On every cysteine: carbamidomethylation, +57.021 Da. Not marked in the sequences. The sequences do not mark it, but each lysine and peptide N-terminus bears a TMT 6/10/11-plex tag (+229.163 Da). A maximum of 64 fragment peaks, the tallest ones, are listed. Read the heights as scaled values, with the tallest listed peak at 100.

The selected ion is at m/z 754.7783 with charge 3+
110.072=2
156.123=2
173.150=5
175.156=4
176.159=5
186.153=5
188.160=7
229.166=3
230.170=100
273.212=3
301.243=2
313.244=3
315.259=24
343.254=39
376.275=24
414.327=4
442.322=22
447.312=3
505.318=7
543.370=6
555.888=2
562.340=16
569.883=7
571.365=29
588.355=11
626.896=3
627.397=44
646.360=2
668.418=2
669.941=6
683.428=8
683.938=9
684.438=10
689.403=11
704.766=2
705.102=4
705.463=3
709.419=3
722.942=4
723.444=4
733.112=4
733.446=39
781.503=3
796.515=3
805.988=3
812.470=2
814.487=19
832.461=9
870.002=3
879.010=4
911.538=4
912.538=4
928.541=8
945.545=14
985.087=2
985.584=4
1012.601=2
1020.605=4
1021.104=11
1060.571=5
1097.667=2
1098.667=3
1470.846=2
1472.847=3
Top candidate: IVEPLKDIE[Methyl]TM[Oxidation]EK
Posterior probability: 0.85
Explained intensity: 71%
From protein: Titin (Ttn, A2ASS6)
Residues: 14525-14537
Organism: Mus musculus
Residues whose order the peaks leave open: E9-T10
Ion assignments:
110.072=2 [?]
156.123=2 [?]
173.150=5 [?]
175.156=4 [?]
176.159=5 [?]
186.153=5 [?]
188.160=7 [?]
229.166=3 [?]
230.170=100 [intact tag]
273.212=3 [?]
301.243=2 [?]
313.244=3 [?]
315.259=24 [a1]
343.254=39 [b1]
376.275=24 [y1]
414.327=4 [a2]
442.322=22 [b2]
447.312=3 [?]
505.318=7 [y2]
543.370=6 [a3]
555.888=2 [?]
562.340=16 [?]
569.883=7 [b6^2]
571.365=29 [b3]
588.355=11 [y3-CH4SO]
626.896=3 [?]
627.397=44 [b7^2]
646.360=2 [?]
668.418=2 [b4]
669.941=6 [?]
683.428=8 [int. PLKD]
683.938=9 [b8^2]
684.438=10 [b8^2 isotope]
689.403=11 [y4-CH4SO]
704.766=2 [?]
705.102=4 [?]
705.463=3 [?]
709.419=3 [?]
722.942=4 [?]
723.444=4 [?]
733.112=4 [?]
733.446=39 [precursor-CH4SO^3]
781.503=3 [b5]
796.515=3 [int. PLKDI]
805.988=3 [b10^2]
812.470=2 [?]
814.487=19 [?]
832.461=9 [y5-CH4SO]
870.002=3 [?]
879.010=4 [?]
911.538=4 [?]
912.538=4 [?]
928.541=8 [?]
945.545=14 [y6-CH4SO]
985.087=2 [?]
985.584=4 [?]
1012.601=2 [?]
1020.605=4 [?]
1021.104=11 [?]
1060.571=5 [y7-CH4SO]
1097.667=2 [?]
1098.667=3 [?]
1470.846=2 [?]
1472.847=3 [?]

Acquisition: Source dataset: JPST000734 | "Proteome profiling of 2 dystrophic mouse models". The sample comes from Mus musculus. Recorded for this sample: strain: C57BL/6 background; material: tibialis anterior muscle; health: mixed: healthy and Duchenne muscular dystrophy models; multiplexed genotypes: wild type, mdx, mdx52 (3 mice each); fraction: IEF fraction 66. Digestion: trypsin. Fragment spectra were generated by HCD and measured on Q Exactive.